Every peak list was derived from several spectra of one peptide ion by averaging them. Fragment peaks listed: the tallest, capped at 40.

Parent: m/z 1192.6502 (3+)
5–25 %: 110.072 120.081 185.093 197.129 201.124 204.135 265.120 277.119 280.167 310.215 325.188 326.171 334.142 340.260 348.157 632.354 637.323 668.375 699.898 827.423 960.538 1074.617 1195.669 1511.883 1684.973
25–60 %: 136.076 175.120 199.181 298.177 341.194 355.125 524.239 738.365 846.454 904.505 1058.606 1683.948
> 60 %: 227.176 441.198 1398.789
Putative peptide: LLLTTYFEGVTPN(deam)LDTITALPVQGLHVDLVHGK 0.90
Mods: deamidation on N13
Formula: C165H263N39O49
Cleavages seen: 10 of 32
From protein: 5-methyltetrahydropteroyltriglutamate--homocysteine methyltransferase (metE, P25665)
Position in protein: 238-270
Organism: Escherichia coli
Stretches of unproven order: T4-I17, T18-A19, P21-Q23, G24-L25, H26-V27, D28-V30, G32-K33
Fragment assignments:
- 204.135: y2
- 341.194: y3
- 668.375: y6
- 904.505: y8
- 1074.617: y10
- 1398.789: y13
- 699.898: y13^2
- 1511.883: y14
- 1683.948: y16
- 227.176: b2
- 340.260: b3
- 199.181: a2
- 197.129: internal PV
- 201.124: internal VT
- 265.120: internal TY
- 277.119: internal FE
- 280.167: internal VTP-H2O
- 298.177: internal VTP
- 310.215: internal LPV
- 325.188: internal PVQ
- 326.171: internal PN(deam)L
- 334.142: internal FEG
- 441.198: internal PN(deam)LD
- 632.354: internal PVQGLH
- 110.072: Imm-H
- 120.081: Imm-F
- 136.076: Imm-Y
- 1684.973: y16 M+1

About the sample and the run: Sample origin: Escherichia coli. Acquired with HCD fragmentation.